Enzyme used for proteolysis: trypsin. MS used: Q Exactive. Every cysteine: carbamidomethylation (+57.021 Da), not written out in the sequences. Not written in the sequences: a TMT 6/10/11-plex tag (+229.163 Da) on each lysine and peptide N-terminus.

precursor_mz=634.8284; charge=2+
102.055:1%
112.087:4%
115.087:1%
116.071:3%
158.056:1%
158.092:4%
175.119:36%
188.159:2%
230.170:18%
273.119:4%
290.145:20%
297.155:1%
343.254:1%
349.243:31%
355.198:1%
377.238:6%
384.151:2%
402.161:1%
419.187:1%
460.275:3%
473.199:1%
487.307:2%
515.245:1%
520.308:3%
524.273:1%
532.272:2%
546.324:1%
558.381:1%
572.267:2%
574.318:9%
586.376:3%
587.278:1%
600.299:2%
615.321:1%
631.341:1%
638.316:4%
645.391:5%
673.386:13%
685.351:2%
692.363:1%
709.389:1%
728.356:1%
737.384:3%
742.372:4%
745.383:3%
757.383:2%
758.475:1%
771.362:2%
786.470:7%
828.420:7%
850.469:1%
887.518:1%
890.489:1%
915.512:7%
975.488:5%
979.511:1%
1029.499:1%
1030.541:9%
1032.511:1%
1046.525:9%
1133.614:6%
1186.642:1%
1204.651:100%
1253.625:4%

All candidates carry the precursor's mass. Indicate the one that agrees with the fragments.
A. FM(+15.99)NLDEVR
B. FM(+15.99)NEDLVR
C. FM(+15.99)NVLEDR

Answer: C
Matched b and y ions per candidate: 6 for A, 6 for B and 12 for C.

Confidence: near certain, 99%
Assigned peaks:
175.12 y1
290.15 y2
419.19 y3
532.27 y4
631.34 y5
745.38 y6
377.24 b1
524.27 b2
638.32 b3
737.38 b4
850.47 b5
979.51 b6
158.09 y1-17
273.12 y2-17
402.16 y3-17
515.25 y4-17
728.36 y6-17
828.42 y7-64
460.28 b2-64
574.32 b3-64
673.39 b4-64
786.47 b5-64
915.51 b6-64
1030.54 b7-64
349.24 a1
709.39 a4
102.06 immonium E
112.09 immonium R-17
230.17 cleaved tag